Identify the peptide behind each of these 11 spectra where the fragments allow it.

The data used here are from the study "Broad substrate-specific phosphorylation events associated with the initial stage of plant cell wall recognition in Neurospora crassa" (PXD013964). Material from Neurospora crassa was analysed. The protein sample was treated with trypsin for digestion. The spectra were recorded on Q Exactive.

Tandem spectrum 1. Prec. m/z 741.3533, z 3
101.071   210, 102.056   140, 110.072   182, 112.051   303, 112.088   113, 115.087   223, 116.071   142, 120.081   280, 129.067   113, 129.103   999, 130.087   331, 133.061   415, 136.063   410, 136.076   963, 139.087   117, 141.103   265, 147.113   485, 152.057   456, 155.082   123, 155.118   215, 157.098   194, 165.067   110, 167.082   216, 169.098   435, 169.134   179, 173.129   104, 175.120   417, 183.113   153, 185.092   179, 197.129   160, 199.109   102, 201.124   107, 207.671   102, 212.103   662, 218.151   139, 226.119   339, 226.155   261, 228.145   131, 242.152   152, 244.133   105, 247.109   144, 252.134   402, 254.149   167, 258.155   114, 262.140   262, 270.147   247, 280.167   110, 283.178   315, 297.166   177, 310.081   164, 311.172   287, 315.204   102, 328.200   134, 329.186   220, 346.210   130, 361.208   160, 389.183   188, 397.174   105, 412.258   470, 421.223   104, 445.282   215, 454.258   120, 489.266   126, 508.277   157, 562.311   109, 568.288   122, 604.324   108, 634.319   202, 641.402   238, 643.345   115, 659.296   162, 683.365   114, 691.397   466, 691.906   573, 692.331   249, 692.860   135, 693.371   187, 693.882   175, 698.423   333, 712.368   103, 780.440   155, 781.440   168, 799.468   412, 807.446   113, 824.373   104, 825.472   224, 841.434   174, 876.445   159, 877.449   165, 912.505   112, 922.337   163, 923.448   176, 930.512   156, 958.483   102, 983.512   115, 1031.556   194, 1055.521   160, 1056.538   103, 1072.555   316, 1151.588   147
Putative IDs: {"RKTSTS(+79.97)S(+79.97)LPATMTGPVVQAK via the M+2 peak": "30%", "RKTS(+79.97)TSS(+79.97)LPATMTGPVVQAK via the M+2 peak": "30%", "RKT(+79.97)STSS(+79.97)LPATMTGPVVQAK via the M+2 peak": "20%", "RKTST(+79.97)SS(+79.97)LPATMTGPVVQAK via the M+2 peak": "15%"}
These differ only in where the modification sits.
Annotated peaks (best match): imm Q = 101.071 | imm R-17 = 112.088 | y1-18 = 129.103 | y1-17 = 130.087 | y1 = 147.113 | y2-17 = 201.124 | y2 = 218.151 | y3-18 = 328.200 | y3-17 = 329.186 | y3 = 346.210 | y4 = 445.282 | y6 = 641.402 | y7 = 698.423 | y8 = 799.468 | y9-18 = 912.505 | b8-98 = 923.448 | y9 = 930.512 | y10 = 1031.556

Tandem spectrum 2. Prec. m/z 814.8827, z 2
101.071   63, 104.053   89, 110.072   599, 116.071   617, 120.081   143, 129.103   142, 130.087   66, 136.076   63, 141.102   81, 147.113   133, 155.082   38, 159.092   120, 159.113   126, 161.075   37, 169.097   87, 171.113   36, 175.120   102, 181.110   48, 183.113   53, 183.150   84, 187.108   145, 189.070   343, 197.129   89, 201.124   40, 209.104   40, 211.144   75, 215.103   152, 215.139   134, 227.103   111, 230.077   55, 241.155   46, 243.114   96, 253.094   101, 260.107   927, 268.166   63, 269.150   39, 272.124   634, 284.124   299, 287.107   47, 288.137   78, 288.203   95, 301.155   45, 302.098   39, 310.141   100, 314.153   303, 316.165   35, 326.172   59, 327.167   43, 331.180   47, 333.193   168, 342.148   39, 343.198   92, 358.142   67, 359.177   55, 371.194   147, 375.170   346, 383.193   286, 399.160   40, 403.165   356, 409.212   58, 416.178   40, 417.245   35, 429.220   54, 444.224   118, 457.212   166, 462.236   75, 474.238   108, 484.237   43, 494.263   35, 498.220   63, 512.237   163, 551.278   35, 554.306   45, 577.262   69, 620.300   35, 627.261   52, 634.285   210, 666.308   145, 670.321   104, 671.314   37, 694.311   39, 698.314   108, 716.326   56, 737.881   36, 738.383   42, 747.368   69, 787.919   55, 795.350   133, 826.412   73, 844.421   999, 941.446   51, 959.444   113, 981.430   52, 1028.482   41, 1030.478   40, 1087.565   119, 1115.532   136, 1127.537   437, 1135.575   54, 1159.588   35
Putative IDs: {"MGAE(+14.02)VPADPLGDEWK": "90%"}
Annotated peaks: imm M = 104.053 | y1-18 = 129.103 | y1-17 = 130.087 | y1 = 147.113 | imm W = 159.092 | a2 = 161.075 | b2 = 189.070 | b3 = 260.107 | internal-VPA = 268.166 | internal-GAE(+14.02) = 272.124 | internal-PAD = 284.124 | internal-GDE = 302.098 | y2-17 = 316.165 | internal-DPL = 326.172 | y2 = 333.193 | internal-GAE(+14.02)V = 371.194 | a4 = 375.170 | internal-VPAD = 383.193 | b4 = 403.165 | y3-18 = 444.224 | y3 = 462.236 | internal-PADPL = 494.263 | internal-PLGDE = 512.237 | y4 = 577.262 | y5 = 634.285 | b7 = 670.321 | internal-PLGDEW = 698.314 | y6 = 747.368 | y7-18 = 826.412 | y7 = 844.421 | y8-18 = 941.446 | y8 = 959.444 | y9 = 1030.478 | y10 = 1127.537

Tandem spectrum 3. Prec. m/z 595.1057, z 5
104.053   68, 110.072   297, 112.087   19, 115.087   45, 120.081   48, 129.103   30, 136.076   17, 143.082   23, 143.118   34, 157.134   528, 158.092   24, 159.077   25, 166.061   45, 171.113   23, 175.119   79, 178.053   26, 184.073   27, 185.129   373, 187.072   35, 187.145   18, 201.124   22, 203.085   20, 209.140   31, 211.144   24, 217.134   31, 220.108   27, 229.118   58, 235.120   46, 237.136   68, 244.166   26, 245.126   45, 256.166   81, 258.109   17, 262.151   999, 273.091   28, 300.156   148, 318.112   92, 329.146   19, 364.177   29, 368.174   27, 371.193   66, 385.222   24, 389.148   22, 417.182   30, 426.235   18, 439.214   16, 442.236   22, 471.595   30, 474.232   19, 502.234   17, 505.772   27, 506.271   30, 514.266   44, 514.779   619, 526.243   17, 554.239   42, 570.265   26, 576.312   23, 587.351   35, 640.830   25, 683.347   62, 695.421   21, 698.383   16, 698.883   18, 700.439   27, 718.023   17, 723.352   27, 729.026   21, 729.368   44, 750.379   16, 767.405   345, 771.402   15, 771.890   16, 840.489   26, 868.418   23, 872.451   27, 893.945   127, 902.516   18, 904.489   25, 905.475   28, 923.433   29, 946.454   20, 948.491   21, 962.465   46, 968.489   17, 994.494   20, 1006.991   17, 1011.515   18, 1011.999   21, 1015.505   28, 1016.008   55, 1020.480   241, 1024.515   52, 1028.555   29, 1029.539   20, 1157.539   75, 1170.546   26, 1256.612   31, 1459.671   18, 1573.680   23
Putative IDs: {"LAAIDAMVHPFFDELRDPSTRLPDSR via the M+2 peak": "90%"}
Annotated peaks: imm M = 104.053 | imm H = 110.072 | imm R-17 = 112.087 | internal-AA-28 = 115.087 | imm F = 120.081 | internal-AA = 143.082 | a2 = 157.134 | y1-17 = 158.092 | internal-DA-28 = 159.077 | y1 = 175.119 | b2 = 185.129 | internal-DA = 187.072 | internal-ID-28 = 201.124 | internal-AM = 203.085 | internal-VH-28 = 209.140 | internal-LP = 211.144 | internal-ID = 229.118 | internal-HP = 235.120 | internal-VH = 237.136 | y2-17 = 245.126 | b3 = 256.166 | y2 = 262.151 | internal-AID = 300.156 | internal-DAM = 318.112 | internal-MVH = 368.174 | internal-AAID = 371.193 | internal-LRD = 385.222 | internal-DAMV = 417.182 | internal-AMVH = 439.214 | y12^3 = 471.595 | y4 = 474.232 | y9-18^2 = 505.772 | y9-17^2 = 506.271 | internal-DELR = 514.266 | y9^2 = 514.779 | y17^3 = 683.347 | y18^3 = 729.026 | y13^2 = 771.402 | y15-17^2 = 893.945 | y9-17 = 1011.515 | y17-18^2 = 1015.505 | y17-17^2 = 1016.008 | y17^2 = 1024.515 | y9 = 1028.555

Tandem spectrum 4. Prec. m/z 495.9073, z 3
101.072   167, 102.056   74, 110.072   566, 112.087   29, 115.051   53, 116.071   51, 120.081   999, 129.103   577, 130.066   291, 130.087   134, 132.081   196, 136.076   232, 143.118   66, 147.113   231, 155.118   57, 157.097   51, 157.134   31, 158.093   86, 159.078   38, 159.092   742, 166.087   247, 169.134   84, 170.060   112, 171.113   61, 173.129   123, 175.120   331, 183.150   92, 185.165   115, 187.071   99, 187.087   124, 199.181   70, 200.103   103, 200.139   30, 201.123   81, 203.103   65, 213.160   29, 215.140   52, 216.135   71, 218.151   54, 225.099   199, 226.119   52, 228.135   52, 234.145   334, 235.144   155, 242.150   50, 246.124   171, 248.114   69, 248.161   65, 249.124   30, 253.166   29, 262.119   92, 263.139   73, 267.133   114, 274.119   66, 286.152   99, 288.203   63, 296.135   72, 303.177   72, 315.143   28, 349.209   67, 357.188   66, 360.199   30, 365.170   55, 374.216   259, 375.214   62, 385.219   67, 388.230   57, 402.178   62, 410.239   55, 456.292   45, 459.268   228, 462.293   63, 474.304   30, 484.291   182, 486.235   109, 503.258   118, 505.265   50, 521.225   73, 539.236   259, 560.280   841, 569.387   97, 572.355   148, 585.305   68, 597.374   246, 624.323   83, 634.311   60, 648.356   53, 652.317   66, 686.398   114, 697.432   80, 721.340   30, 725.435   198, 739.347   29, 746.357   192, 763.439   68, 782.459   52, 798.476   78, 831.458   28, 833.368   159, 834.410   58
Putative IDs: {"HSAWGISWGEAQR via the M+1 peak": "99%"}
Annotated peaks: imm Q = 101.072 | imm E = 102.056 | imm H = 110.072 | imm R-17 = 112.087 | y1-17 = 158.093 | imm W = 159.092 | y1 = 175.120 | b2 = 225.099 | y2-17 = 286.152 | b3 = 296.135 | y2 = 303.177 | internal-AWG = 315.143 | y3-17 = 357.188 | y6-17^2 = 365.170 | y3 = 374.216 | internal-SAWG = 402.178 | y4-17 = 486.235 | y4 = 503.258 | b5-18 = 521.225 | b5 = 539.236 | y5 = 560.280 | a6 = 624.323 | b6-18 = 634.311 | b6 = 652.317 | b7-18 = 721.340 | b7 = 739.347 | y6 = 746.357

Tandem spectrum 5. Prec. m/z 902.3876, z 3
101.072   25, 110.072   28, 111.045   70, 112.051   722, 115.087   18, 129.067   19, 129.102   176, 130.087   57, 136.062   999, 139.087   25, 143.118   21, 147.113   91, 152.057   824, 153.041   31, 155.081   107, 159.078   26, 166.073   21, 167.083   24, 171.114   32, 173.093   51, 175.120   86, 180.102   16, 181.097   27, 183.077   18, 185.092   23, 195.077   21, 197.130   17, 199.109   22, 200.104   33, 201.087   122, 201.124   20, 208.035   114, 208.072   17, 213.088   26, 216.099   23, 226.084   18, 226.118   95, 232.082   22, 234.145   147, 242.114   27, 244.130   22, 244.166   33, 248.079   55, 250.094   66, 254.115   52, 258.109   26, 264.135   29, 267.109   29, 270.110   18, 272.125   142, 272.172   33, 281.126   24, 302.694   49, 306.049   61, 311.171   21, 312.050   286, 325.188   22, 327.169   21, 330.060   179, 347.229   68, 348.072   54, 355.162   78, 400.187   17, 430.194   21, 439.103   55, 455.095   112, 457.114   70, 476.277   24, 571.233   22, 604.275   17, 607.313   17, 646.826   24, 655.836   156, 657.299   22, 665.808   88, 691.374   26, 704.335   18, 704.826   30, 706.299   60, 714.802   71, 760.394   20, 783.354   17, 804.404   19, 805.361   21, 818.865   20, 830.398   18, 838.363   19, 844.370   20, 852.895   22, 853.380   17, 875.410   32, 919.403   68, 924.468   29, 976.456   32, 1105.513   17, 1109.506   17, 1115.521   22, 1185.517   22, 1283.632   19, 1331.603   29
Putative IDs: {"EAAVGTTSATNASDPGAETDS(+79.97)SQEISK via the M+1 peak": "60%", "EAAVGTTSATNASDPGAETDSS(+79.97)QEISK via the M+1 peak": "15%", "EAAVGTTSATNASDPGAET(+79.97)DSSQEISK via the M+1 peak": "15%"}
These differ only in where the modification sits.
Annotated peaks (best match): imm Q = 101.072 | y1-18 = 129.102 | y1-17 = 130.087 | y1 = 147.113 | a2 = 173.093 | b2-18 = 183.077 | b2 = 201.087 | y2 = 234.145 | a3 = 244.130 | b3-18 = 254.115 | b3 = 272.125 | y3 = 347.229 | y4 = 476.277 | y13-98^2 = 665.808 | y6 = 691.374 | y13^2 = 714.802 | y7-98 = 760.394 | y8-98 = 875.410 | y9-98 = 976.456 | y10-98 = 1105.513

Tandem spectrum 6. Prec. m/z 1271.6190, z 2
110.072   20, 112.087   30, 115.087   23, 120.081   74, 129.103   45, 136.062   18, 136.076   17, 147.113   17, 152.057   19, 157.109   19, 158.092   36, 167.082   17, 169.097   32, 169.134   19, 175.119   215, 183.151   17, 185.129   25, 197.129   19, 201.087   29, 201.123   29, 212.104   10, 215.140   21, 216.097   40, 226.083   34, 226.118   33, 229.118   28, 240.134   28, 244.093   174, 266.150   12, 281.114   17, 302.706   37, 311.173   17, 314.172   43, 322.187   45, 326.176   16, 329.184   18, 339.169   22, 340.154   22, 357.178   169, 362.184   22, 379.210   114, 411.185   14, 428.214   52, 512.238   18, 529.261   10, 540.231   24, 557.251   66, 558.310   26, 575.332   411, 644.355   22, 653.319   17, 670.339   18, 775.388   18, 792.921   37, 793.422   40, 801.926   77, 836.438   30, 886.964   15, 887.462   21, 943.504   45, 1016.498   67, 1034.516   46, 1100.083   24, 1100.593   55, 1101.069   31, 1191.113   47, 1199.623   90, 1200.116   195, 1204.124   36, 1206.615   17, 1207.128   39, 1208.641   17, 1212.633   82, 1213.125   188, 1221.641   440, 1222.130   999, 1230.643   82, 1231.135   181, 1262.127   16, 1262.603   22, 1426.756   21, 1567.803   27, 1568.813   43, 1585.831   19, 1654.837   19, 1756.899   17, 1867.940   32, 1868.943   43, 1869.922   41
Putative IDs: {"NELAELTSPTLTRPGSMS(+79.97)PVGFR via the M+2 peak": "90%", "NELAELTS(+79.97)PTLTRPGSMSPVGFR via the M+2 peak": "5%"}
These differ only in where the modification sits.
Annotated peaks (best match): imm R-17 = 112.087 | imm F = 120.081 | y1-18 = 157.109 | y1-17 = 158.092 | internal-PV-28 = 169.134 | y1 = 175.119 | internal-LA = 185.129 | internal-PV = 197.129 | internal-AE = 201.087 | internal-LT = 215.140 | a2 = 216.097 | b2-18 = 226.083 | b2 = 244.093 | internal-ELA = 314.172 | y2 = 322.187 | a3 = 329.184 | b3-18 = 339.169 | b3-17 = 340.154 | b3 = 357.178 | y3-17 = 362.184 | y3 = 379.210 | b4-17 = 411.185 | b4 = 428.214 | a5 = 529.261 | b5-17 = 540.231 | b5 = 557.251 | y5-17 = 558.310 | y5 = 575.332 | y6-98 = 644.355 | b6-17 = 653.319 | b6 = 670.339 | y7-98 = 775.388 | y15-98^2 = 792.921 | y15-98^2 M+1 = 793.422 | y16-98^2 = 836.438 | y17-98^2 = 886.964 | y17-98^2 M+1 = 887.462 | y18-98^2 = 943.504 | y10-98 = 1016.498 | y21-98^2 = 1100.083 | y21-98^2 M+1 = 1100.593 | parent-98^2 = 1221.641 | b13 = 1426.756 | b18-98 = 1867.940 | b18-98 M+1 = 1868.943

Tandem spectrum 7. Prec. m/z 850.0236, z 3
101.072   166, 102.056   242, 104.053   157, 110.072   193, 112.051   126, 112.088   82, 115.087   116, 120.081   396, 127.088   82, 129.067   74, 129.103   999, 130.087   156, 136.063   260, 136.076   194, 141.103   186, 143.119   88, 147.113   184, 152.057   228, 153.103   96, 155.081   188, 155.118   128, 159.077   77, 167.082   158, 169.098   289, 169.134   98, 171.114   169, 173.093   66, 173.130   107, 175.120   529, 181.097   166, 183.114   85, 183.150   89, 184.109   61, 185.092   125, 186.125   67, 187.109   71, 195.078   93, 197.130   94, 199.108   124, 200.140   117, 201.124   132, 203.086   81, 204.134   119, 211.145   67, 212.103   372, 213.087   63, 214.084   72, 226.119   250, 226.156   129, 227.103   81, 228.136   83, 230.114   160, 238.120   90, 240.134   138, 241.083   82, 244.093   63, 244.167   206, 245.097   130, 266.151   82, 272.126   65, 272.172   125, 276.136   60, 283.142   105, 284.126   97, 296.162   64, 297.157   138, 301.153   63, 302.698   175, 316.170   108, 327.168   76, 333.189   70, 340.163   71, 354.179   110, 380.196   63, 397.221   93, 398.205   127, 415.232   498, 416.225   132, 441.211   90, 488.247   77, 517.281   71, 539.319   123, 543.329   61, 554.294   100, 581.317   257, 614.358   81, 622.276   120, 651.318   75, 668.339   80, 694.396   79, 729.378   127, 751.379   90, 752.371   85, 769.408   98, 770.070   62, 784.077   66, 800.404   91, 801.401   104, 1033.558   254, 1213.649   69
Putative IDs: {"KLMAATQEES(+79.97)DEEM(+15.99)EDAKPNGK via the M+1 peak": "45%", "KLMAAT(+79.97)QEESDEEM(+15.99)EDAKPNGK via the M+1 peak": "25%", "KLM(+15.99)AAT(+79.97)QEESDEEMEDAKPNGK via the M+1 peak": "15%"}
These differ only in where the modification sits.
Annotated peaks (best match): imm Q = 101.072 | imm E = 102.056 | imm M = 104.053 | y1-18 = 129.103 | y1-17 = 130.087 | y1 = 147.113 | y2-18 = 186.125 | y2-17 = 187.109 | y2 = 204.134 | y3-17 = 301.153 | y4-18 = 397.221 | y4-17 = 398.205 | y4 = 415.232 | y5 = 543.329 | y6 = 614.358 | y7 = 729.378

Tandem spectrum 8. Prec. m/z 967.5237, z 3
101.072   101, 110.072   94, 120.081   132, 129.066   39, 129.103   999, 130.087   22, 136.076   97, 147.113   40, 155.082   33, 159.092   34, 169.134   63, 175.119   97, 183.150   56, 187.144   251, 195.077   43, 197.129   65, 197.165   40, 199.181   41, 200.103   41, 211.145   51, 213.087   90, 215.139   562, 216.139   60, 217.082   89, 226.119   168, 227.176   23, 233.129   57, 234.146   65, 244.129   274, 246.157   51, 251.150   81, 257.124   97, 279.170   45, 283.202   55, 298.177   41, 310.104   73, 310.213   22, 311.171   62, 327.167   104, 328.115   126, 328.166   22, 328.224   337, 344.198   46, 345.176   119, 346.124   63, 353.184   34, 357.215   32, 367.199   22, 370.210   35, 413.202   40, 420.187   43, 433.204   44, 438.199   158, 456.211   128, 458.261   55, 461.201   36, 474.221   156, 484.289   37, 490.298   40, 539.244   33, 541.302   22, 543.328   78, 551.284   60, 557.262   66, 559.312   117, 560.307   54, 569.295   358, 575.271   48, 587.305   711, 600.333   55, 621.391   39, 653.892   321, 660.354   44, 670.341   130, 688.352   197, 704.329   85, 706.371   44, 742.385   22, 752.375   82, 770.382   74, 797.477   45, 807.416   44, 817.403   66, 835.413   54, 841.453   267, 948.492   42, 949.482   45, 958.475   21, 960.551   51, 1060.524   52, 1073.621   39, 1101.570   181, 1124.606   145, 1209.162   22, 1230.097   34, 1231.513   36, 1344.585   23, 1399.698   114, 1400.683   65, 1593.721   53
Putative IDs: {"TLLLPLSSSKPFTDPSNPYPSNPSLAR via the M+1 peak": "85%"}
Annotated peaks: imm F = 120.081 | imm Y = 136.076 | y1 = 175.119 | a2 = 187.144 | b2-18 = 197.129 | b2 = 215.139 | y2 = 246.157 | internal-PLS = 298.177 | b3-18 = 310.213 | b3 = 328.224 | internal-PFTD = 461.201 | y5 = 543.328 | y10^2 = 551.284 | internal-PLSSSK = 600.333 | y8 = 841.453 | y10 = 1101.570 | y23^2 = 1230.097 | y13 = 1399.698

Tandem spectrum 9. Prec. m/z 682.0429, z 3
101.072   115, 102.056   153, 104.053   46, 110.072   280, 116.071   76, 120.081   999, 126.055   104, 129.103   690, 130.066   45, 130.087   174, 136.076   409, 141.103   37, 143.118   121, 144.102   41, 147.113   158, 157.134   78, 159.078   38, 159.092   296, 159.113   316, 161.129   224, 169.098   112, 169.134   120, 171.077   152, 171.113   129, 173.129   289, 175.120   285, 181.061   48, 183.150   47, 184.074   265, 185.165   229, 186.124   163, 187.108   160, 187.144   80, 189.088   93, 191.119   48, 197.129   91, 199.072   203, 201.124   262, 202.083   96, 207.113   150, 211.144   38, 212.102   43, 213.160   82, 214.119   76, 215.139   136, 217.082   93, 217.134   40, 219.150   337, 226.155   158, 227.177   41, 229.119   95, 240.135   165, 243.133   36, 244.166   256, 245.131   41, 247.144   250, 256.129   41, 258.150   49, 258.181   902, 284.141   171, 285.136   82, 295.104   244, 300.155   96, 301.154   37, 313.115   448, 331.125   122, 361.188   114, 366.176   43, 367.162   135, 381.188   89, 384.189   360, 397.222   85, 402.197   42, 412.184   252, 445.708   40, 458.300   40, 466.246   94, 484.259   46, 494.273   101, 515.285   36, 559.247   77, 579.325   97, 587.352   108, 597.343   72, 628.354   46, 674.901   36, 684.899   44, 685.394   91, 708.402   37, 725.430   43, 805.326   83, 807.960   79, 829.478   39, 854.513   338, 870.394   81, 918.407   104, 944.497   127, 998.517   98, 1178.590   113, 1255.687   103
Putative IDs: unassigned

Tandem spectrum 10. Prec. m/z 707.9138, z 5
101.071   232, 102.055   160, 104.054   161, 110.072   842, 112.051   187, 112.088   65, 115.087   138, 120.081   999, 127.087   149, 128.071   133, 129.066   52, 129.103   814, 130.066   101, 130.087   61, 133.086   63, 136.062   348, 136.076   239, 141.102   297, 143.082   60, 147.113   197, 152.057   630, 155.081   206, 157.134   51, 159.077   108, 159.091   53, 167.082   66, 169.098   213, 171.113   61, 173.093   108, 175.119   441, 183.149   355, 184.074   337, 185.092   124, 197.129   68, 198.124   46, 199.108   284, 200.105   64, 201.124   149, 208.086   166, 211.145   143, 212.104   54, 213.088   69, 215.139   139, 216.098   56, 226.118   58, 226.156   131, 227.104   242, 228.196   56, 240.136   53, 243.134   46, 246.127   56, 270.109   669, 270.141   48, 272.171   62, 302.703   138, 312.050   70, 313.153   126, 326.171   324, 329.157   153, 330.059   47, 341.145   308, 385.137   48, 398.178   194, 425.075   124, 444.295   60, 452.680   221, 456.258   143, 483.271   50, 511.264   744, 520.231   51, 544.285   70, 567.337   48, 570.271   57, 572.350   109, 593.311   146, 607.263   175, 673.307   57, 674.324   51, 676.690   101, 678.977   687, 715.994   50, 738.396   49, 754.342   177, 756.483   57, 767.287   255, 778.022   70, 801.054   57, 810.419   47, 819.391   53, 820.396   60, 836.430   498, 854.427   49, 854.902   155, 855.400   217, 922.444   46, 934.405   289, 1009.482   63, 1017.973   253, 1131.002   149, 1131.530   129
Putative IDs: {"RGDS(+79.97)LPLDPGDAPEPNDHARPMLVHC(+57.02)SAGC(+57.02)GR via the M+1 peak": "85%"}
Annotated peaks: imm E = 102.055 | imm M = 104.054 | imm H = 110.072 | imm R-17 = 112.088 | y1 = 175.119 | internal-SAG = 216.098 | internal-DPG = 270.109 | internal-PLD = 326.171 | b3 = 329.157 | internal-EPN = 341.145 | internal-DPGD = 385.137 | b4-98 = 398.178 | y8^2 = 452.680 | b5-98 = 511.264 | y5 = 520.231 | y15^3 = 570.271 | y6 = 607.263 | y18^3 = 678.977 | y20^3 = 754.342 | y7 = 767.287 | y21^3 = 778.022 | b8-98 = 836.430 | y15^2 = 854.902 | y15^2 M+1 = 855.400 | b8 = 934.405 | y18^2 = 1017.973 | y20^2 = 1131.002

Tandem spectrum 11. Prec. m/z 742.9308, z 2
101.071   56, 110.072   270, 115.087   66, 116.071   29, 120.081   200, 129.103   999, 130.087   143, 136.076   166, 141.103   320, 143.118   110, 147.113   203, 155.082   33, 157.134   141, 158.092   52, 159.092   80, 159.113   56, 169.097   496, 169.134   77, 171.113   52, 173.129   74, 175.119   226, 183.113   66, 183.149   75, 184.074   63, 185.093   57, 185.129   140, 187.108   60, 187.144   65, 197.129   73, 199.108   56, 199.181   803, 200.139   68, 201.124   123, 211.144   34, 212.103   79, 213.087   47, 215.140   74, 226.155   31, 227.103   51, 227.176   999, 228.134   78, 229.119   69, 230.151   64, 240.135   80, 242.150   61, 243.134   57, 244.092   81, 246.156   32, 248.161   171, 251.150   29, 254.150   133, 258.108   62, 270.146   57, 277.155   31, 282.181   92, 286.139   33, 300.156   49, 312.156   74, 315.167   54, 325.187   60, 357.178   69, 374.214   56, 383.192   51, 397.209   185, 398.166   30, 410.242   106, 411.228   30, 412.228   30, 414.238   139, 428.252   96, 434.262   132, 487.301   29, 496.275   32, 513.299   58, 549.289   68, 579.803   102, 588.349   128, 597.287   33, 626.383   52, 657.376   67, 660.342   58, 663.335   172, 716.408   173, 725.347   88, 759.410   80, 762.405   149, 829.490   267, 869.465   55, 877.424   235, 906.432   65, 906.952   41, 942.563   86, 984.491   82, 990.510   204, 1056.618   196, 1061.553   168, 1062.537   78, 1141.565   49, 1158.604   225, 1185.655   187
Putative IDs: {"GLKENILQTLQAR via the M+1 peak": "99%"}
Annotated peaks: imm Q = 101.071 | a2 = 143.118 | y1-17 = 158.092 | b2 = 171.113 | y1 = 175.119 | y2 = 246.156 | b3-17 = 282.181 | y3 = 374.214 | b4-18 = 410.242 | b4-17 = 411.228 | b4 = 428.252 | y4 = 487.301 | y5 = 588.349 | y11^2 = 657.376 | y6 = 716.408 | y7 = 829.490 | y8 = 942.563 | y9 = 1056.618 | y10 = 1185.655